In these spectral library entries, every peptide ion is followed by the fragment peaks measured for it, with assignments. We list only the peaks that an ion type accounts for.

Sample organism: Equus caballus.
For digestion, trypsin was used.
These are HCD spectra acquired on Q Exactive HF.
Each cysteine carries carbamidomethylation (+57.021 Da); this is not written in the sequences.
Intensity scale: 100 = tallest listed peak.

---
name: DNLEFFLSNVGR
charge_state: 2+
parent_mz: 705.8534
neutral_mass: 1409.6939
ions:
- [120.081, 71, "imm F"]
- [158.093, 19, "y1-NH3+"]
- [175.118, 37, "y1+"]
- [200.139, 16, "internal NL-CO"]
- [201.124, 20, "internal LS"]
- [202.082, 39, "a2+"]
- [228.135, 16, "internal NL"]
- [230.077, 99, "b2+"]
- [232.140, 15, "y2+"]
- [243.135, 19, "internal LE"]
- [261.157, 14, "internal FL"]
- [315.166, 100, "a3+"]
- [343.161, 61, "b3+"]
- [532.285, 43, "y5+"]
- [645.366, 44, "y6+"]
- [792.435, 72, "y7+"]
- [939.500, 97, "y8+"]
- [1068.551, 57, "y9+"]
Assignment confidence: confident, 99%

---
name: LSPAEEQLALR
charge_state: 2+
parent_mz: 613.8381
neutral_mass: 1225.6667
ions:
- [158.092, 29, "y1-NH3+"]
- [173.128, 27, "a2+"]
- [175.119, 100, "y1+"]
- [201.123, 26, "b2+"]
- [298.139, 27, "internal PAE"]
- [513.782, 96, "y9++"]
- [600.384, 27, "y5+"]
- [729.427, 52, "y6+"]
- [858.467, 83, "y7+"]
- [929.503, 95, "y8+"]
- [1026.557, 55, "y9+"]
Assignment confidence: confident, 99%

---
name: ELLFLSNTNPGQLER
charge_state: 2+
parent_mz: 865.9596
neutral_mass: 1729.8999
ions:
- [101.071, 12, "imm Q"]
- [120.081, 56, "imm F"]
- [175.119, 35, "y1+"]
- [215.140, 35, "a2+"]
- [233.165, 25, "internal LF-CO"]
- [243.134, 66, "b2+"]
- [261.159, 22, "internal LF"]
- [338.210, 19, "b3-H2O+"]
- [356.219, 39, "b3+"]
- [699.377, 73, "y6+"]
- [813.422, 33, "y7+"]
- [901.472, 15, "b8-NH3+"]
- [914.473, 25, "y8+"]
- [1028.511, 33, "y9+"]
- [1098.528, 18, "y10-NH3+"]
- [1115.545, 100, "y10+"]
- [1228.627, 54, "y11+"]
- [1375.700, 28, "y12+"]
Assignment confidence: confident, 99%

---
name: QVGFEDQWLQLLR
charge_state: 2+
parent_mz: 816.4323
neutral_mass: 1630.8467
ions:
- [101.071, 18, "a1+"]
- [120.081, 100, "imm F"]
- [159.092, 17, "imm W"]
- [175.119, 53, "y1+"]
- [200.139, 71, "a2+"]
- [211.108, 11, "b2-NH3+"]
- [228.135, 26, "b2+"]
- [267.144, 11, "b3-H2O+"]
- [288.203, 19, "y2+"]
- [401.289, 22, "y3+"]
- [415.196, 15, "b4-NH3+"]
- [529.348, 26, "y4+"]
- [543.254, 13, "b5-H2O+"]
- [642.435, 37, "y5+"]
- [658.278, 11, "b6-H2O+"]
- [807.423, 46, "prec-H2O++"]
- [828.510, 35, "y6+"]
- [939.539, 13, "y7-NH3+"]
- [956.574, 34, "y7+"]
- [1071.598, 41, "y8+"]
- [1200.626, 34, "y9+"]
- [1404.729, 68, "y11+"]
Assignment confidence: confident, 99%

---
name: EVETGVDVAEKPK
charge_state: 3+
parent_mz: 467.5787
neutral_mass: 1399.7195
ions:
- [102.055, 25, "a1+"]
- [129.102, 100, "y1-H2O+"]
- [130.086, 10, "y1-NH3+"]
- [147.113, 14, "y1+"]
- [201.123, 49, "a2+"]
- [211.108, 16, "b2-H2O+"]
- [226.155, 11, "y2-H2O+"]
- [240.134, 13, "internal TGV-H2O"]
- [244.166, 39, "y2+"]
- [258.145, 10, "internal TGV"]
- [272.125, 16, "internal GVD"]
- [372.260, 18, "y3+"]
- [471.765, 12, "y9++"]
- [501.303, 16, "y4+"]
- [572.341, 54, "y5+"]
- [671.408, 20, "y6+"]
- [786.434, 44, "y7+"]
Assignment confidence: confident, 99%